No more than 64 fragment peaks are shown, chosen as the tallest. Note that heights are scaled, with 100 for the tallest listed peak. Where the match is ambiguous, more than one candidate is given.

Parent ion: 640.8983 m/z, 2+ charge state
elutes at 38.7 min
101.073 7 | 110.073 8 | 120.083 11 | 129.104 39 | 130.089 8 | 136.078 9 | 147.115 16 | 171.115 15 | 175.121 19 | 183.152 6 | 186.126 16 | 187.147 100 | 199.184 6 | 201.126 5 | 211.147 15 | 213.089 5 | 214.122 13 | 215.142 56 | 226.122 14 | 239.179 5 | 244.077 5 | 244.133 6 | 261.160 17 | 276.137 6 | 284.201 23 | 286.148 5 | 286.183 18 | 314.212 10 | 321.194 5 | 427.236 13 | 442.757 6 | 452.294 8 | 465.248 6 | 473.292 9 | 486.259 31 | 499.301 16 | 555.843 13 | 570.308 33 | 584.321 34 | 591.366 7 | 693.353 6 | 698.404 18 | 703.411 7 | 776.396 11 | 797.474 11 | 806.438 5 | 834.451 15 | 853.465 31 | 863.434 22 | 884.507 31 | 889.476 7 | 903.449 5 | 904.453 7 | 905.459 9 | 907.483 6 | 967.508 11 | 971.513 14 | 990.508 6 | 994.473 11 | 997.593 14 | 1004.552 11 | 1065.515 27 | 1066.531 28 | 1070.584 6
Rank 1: VAILSVKPGSGPR (very high, 99%)
Modified residues: none
Formula: C57H101N17O16
Monoisotopic mass: 1279.7612 Da
Precursor mass error: +16.2 ppm
Bond coverage: 8 of 12
Neutral mass: 1279.782 Da
Explained peaks:
101.073 7 "?" | 110.073 8 "?" | 120.083 11 "?" | 129.104 39 "?" | 130.089 8 "?" | 136.078 9 "?" | 147.115 16 "?" | 171.115 15 "b2" | 175.121 19 "y1" | 183.152 6 "?" | 186.126 16 "?" | 187.147 100 "?" | 199.184 6 "?" | 201.126 5 "?" | 211.147 15 "?" | 213.089 5 "?" | 214.122 13 "?" | 215.142 56 "?" | 226.122 14 "?" | 239.179 5 "?" | 244.077 5 "?" | 244.133 6 "?" | 261.160 17 "?" | 276.137 6 "?" | 284.201 23 "b3" | 286.148 5 "?" | 286.183 18 "?" | 314.212 10 "int. ILS" | 321.194 5 "?" | 427.236 13 "?" | 442.757 6 "y9²⁺" | 452.294 8 "?" | 465.248 6 "?" | 473.292 9 "?" | 486.259 31 "?" | 499.301 16 "y10²⁺" | 555.843 13 "y11²⁺" | 570.308 33 "y6" | 584.321 34 "?" | 591.366 7 "y12²⁺" | 693.353 6 "?" | 698.404 18 "y7" | 703.411 7 "?" | 776.396 11 "?" | 797.474 11 "y8" | 806.438 5 "?" | 834.451 15 "?" | 853.465 31 "?" | 863.434 22 "?" | 884.507 31 "y9" | 889.476 7 "?" | 903.449 5 "?" | 904.453 7 "?" | 905.459 9 "?" | 907.483 6 "?" | 967.508 11 "?" | 971.513 14 "?" | 990.508 6 "?" | 994.473 11 "?" | 997.593 14 "y10" | 1004.552 11 "?" | 1065.515 27 "?" | 1066.531 28 "?" | 1070.584 6 "?"

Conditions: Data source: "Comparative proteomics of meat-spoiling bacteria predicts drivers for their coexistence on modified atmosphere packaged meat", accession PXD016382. Sample conditions: material: bacterial cells; medium: meat simulation medium; time: exponential growth phase. Proteolysis: trypsin. Mass spectrometer Q Exactive HF-X, fragmentation HCD.